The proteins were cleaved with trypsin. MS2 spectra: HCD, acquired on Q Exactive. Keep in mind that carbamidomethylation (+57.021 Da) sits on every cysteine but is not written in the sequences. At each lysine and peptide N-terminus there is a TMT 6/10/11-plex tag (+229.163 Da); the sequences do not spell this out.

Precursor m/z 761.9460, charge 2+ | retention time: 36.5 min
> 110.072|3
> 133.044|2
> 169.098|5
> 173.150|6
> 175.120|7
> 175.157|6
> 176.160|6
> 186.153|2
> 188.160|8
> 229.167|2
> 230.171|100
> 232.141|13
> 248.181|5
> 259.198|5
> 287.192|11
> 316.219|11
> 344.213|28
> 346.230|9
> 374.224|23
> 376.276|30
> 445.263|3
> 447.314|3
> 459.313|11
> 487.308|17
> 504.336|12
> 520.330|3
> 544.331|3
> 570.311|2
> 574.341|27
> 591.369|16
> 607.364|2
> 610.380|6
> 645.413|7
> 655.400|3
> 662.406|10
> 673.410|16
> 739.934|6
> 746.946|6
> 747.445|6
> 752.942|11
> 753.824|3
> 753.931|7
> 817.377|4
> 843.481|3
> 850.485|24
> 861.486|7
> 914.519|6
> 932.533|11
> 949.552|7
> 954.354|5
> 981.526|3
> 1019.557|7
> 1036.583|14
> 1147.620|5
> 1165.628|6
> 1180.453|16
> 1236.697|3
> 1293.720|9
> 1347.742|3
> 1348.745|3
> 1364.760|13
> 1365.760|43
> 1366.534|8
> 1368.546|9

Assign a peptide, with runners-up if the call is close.
1. GSLSVSTASQK (prob. 99%)

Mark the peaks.
230.17 [cleaved tag], 259.20 [a(1)], 287.19 [b(1)], 346.23 [a(2)], 374.22 [b(2)], 376.28 [y(1)], 459.31 [a(3)], 487.31 [b(3)], 504.34 [y(2)], 574.34 [b(4)], 591.37 [y(3)], 645.41 [a(5)], 655.40 [b(5)-H2O], 662.41 [y(4)], 673.41 [b(5)], 752.94 [prec-H2O++], 843.48 [b(7)-H2O], 850.49 [y(6)], 861.49 [b(7)], 914.52 [b(8)-H2O], 932.53 [b(8)], 949.55 [y(7)], 1019.56 [b(9)], 1036.58 [y(8)], 1147.62 [b(10)], 1236.70 [y(10)]

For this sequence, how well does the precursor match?
The theoretical m/z is 761.9457, which gives an error of +0.4 ppm.

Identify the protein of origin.
Ependymin (LOC100699761, I3KPN7), residues 46 to 56.

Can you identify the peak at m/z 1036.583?
m/z: 1036.583 | Ion: y(8) | Description: the last 8 residues (SVSTASQK), charge 1+